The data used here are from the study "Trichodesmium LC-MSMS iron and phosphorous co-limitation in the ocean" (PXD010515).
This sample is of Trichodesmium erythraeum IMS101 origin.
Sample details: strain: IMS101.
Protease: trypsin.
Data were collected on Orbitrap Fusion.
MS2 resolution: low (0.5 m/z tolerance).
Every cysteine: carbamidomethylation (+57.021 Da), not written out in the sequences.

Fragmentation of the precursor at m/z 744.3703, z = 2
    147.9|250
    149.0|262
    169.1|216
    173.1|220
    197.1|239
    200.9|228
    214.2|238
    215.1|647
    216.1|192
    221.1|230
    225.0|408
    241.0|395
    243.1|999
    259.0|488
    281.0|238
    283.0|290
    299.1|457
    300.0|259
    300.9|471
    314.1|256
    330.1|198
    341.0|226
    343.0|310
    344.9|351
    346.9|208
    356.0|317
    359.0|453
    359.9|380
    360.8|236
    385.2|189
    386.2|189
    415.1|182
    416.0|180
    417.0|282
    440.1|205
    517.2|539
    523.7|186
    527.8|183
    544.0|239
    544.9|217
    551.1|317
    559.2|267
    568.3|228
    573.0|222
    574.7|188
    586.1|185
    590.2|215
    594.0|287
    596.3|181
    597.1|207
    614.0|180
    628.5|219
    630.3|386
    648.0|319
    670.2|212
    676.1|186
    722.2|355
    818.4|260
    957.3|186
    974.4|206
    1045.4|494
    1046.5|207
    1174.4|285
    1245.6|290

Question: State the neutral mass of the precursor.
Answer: 1486.726 Da. Working: subtract the proton mass 1.00728 from the m/z, then multiply by 2.

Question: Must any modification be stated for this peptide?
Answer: Negative.

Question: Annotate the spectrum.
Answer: y4 at 517.2; y5 +L at 630.3; y8 +NTE at 974.4; y9 +A at 1045.4; y10 +E at 1174.4; y11 +A at 1245.6; b2 +IE at 243.1; b3 +A at 314.1; y3-H2O at 385.2; b2-H2O at 225.0; a2 at 215.1; a4 at 415.1; y9 13C at 1046.5

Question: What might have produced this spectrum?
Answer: IEAEANTELNQQK, very high, 99%

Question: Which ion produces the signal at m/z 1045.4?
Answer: Peak at m/z 1045.4, assigned y9: the last 9 residues (ANTELNQQK), charge 1+.

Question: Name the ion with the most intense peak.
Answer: What appears at m/z 243.1 is b2, namely the first 2 residues (IE), charge 1+.

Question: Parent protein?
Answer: Co-chaperone DjlA N-terminal domain-containing protein (Tery_1040, Q117B2), residues 132 to 144.

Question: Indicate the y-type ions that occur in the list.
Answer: y4, y5, y8, y9, y10 and y11.